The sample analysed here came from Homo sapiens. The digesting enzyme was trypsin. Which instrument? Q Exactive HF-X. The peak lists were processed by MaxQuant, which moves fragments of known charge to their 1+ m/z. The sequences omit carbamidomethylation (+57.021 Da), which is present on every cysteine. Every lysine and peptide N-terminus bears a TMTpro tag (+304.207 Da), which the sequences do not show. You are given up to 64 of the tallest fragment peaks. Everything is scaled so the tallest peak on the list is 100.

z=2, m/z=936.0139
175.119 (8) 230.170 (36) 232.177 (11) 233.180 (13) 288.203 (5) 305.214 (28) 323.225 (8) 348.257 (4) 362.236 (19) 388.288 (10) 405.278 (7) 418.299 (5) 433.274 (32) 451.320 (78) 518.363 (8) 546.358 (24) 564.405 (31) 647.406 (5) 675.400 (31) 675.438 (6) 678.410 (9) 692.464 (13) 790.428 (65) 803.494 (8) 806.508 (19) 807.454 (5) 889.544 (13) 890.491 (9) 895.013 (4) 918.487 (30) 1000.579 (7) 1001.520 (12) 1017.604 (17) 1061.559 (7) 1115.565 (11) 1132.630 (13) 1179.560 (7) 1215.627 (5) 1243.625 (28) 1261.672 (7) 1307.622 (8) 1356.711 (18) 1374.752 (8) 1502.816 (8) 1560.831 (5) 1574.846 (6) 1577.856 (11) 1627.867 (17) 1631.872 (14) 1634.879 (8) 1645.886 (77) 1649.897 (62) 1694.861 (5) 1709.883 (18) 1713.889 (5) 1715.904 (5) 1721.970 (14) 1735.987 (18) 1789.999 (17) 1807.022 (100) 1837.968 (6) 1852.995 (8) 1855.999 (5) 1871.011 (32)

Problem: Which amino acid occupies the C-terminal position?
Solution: Lysine (K).

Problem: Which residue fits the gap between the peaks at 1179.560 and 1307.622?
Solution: Measured gap 128.062 versus residue mass 128.059: a match to glutamine (Q).

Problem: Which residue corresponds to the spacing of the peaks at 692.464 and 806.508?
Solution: The interval measures 114.044 and matches asparagine (N), residue mass 114.043.

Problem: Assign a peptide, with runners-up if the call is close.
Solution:
* GALEDQM[+15.9949]NQLK	99%

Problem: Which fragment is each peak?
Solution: y1 at 451.320, b5 at 790.428, precursor at 1871.011, b2 at 433.274, b4 at 675.400, y2 at 564.405, b6 at 918.487, intact tag at 305.214, b9-CH4SO at 1243.625, b3 at 546.358, b1 at 362.236, y4 at 806.508, b10-CH4SO at 1356.711, y6-CH4SO at 1017.604, y7-CH4SO at 1132.630, y3 at 692.464, y5-CH4SO at 889.544, b7-CH4SO at 1001.520, b8-CH4SO at 1115.565, a6 at 890.491, y9-CH4SO at 1374.752, a3 at 518.363, b9 at 1307.622, a2 at 405.278, y8-CH4SO at 1261.672, b8 at 1179.560, y3-NH3 at 675.438, a4 at 647.406

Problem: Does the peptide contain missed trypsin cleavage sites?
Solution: No site was missed.

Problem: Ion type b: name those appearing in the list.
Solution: b1, b2, b3, b4, b5, b6, b8 and b9.

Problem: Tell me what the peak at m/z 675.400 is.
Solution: That's b4 at m/z 675.400, in other words the first 4 residues (GALE), charge 1+.

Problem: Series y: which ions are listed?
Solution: y1, y2, y3 and y4.